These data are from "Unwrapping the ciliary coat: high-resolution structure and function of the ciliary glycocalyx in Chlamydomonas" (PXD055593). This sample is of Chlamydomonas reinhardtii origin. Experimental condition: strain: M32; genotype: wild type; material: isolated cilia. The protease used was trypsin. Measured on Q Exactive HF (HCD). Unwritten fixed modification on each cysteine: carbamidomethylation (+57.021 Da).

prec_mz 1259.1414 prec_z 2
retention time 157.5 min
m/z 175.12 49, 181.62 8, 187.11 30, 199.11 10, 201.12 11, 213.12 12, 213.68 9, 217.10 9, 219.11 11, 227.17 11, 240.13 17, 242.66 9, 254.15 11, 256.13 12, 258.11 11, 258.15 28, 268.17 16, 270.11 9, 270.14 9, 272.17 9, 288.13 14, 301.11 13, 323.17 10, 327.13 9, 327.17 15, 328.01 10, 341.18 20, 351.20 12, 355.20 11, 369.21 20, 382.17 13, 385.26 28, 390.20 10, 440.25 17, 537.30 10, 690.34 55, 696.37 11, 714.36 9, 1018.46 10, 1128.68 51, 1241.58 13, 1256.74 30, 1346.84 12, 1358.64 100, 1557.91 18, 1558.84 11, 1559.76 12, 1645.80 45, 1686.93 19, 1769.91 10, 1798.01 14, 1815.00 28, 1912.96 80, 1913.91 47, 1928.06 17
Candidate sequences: {"SVAFSLPAVSSLPAATAAADCNAAVR": 0.90}
PTMs: only the fixed ones | Chemical formula: C108H177N31O36S | Calculated mass: 2516.2693 Da | Precursor mass error: -0.4 ppm | Matched intensity: 44% | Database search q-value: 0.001 | Termini: one end was not made by the enzyme | Order not fixed by the main ion series: S1-V2, F4-L6, P7-V9, S10-L12, P13-D20, C21-V25
What each peak is: 175.12 is y1, 690.34 is y6, 1358.64 is y14, 1645.80 is y17, 1912.96 is y20, 187.11 is b2, 258.15 is b3, 240.13 is b3-18, 258.11 is int. AAD, 268.17 is int. PAV, 341.18 is int. PAAT, 355.20 is int. PAVS, 369.21 is int. SLPA